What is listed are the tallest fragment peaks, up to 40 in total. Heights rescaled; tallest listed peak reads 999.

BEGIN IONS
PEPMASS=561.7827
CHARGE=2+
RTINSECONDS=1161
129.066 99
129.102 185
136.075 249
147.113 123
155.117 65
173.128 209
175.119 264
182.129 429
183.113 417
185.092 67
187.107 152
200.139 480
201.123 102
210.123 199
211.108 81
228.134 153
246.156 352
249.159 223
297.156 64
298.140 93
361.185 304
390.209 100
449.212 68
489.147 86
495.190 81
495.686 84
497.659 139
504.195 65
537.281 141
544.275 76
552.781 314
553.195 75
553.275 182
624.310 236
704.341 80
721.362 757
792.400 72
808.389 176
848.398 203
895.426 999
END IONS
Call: QVSSPSFTNR (0.99)
Modifications: none
Explained intensity: 57%
Taxon: Homo sapiens
Measured neutral mass: 1121.551 Da
Fragment assignments: y1 = 175.119; internal-SP = 185.092; internal-VS = 187.107; a2 = 200.139; b2-H2O = 210.123; b2-NH3 = 211.108; b2 = 228.134; b3-H2O = 297.156; b3-NH3 = 298.140; y6++ = 361.185; y3 = 390.209; y4 = 537.281; prec-H2O++ = 552.781; y5 = 624.310; y6-NH3 = 704.341; y6 = 721.362; y7 = 808.389; y8 = 895.426

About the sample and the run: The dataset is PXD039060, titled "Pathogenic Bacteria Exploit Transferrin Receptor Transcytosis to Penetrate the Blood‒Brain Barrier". The sample was obtained from Homo sapiens. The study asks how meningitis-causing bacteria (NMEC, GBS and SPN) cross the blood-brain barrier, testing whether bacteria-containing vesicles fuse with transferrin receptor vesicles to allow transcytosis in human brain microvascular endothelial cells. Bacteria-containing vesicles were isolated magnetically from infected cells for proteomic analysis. The sample: strain: HBMEC (human brain microvascular endothelial cells). Enzyme: trypsin. Instrument: Q Exactive HF (fragmentation by HCD).